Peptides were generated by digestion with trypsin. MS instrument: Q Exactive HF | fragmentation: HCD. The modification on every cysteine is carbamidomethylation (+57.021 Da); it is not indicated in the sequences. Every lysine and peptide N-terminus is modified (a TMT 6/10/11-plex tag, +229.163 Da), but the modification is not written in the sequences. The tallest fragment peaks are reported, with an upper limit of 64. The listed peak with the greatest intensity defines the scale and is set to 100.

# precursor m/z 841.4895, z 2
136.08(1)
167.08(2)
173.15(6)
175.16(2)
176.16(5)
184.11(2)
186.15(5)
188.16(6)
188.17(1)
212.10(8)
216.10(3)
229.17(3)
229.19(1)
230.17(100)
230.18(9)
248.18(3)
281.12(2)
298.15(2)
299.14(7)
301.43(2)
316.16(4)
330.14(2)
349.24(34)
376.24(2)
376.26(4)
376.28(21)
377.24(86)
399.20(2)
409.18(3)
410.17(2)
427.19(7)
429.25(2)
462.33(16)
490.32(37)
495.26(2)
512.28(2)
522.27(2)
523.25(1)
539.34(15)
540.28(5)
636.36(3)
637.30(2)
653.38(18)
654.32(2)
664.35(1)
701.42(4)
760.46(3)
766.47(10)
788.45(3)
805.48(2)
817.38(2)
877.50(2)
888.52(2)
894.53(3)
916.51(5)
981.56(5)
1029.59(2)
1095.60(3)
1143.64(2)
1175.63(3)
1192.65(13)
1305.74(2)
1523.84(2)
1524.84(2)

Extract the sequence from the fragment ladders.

At charge 2+, a precursor m/z of 841.4895 gives a neutral mass of 1680.964 Da.

The y ladder begins at 19.018 (water plus a proton) and is read from the C-terminus:
y1 376.28: +357.26 = K(+229.16)
y2 539.34: +163.06 = Y
y3 653.38: +114.04 = N
y4 766.47: +113.09 = L/I
y5 894.53: +128.06 = Q
y6 981.56: +87.03 = S
y7 1095.60: +114.04 = N
y8 1192.65: +97.05 = P
y9 1305.74: +113.09 = L/I
Beyond the last y ion, up to the whole peptide (MH+): 376.23 = F with the terminal +229.16

In the b series, reading runs from the N-terminus and begins at a proton (1.007):
b1 377.24: +376.23 = F with the terminal +229.16
b2 490.32: +113.08 = L/I
b4 701.42: +211.10 = tentatively N + P, order unknown
b5 788.45: +87.03 = S
b6 916.51: +128.06 = Q
b7 1029.59: +113.08 = L/I
b8 1143.64: +114.05 = N
Going from the last b ion to the whole peptide (MH+ minus water): 520.32 = tentatively K(+229.16) + Y, order unknown

With a calculated mass of 1680.960 Da, FLPNSQLNYK is the matched peptide. Telling L from I takes more than these masses.

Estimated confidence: near certain, 99%
Peaks accounted for: [(136.08, "imm. Y"), (184.11, "int. PN-CO"), (212.10, "int. PN"), (216.10, "int. SQ"), (230.17, "intact tag"), (281.12, "int. PNS-H2O"), (299.14, "int. PNS"), (330.14, "int. NSQ"), (349.24, "a1"), (376.28, "y1"), (377.24, "b1"), (427.19, "int. PNSQ"), (462.33, "a2"), (490.32, "b2"), (539.34, "y2"), (540.28, "int. PNSQL"), (636.36, "y3-NH3"), (653.38, "y3"), (654.32, "int. PNSQLN"), (701.42, "b4"), (760.46, "a5"), (766.47, "y4"), (788.45, "b5"), (877.50, "y5-NH3"), (888.52, "a6"), (894.53, "y5"), (916.51, "b6"), (981.56, "y6"), (1029.59, "b7"), (1095.60, "y7"), (1143.64, "b8"), (1175.63, "y8-NH3"), (1192.65, "y8"), (1305.74, "y9")]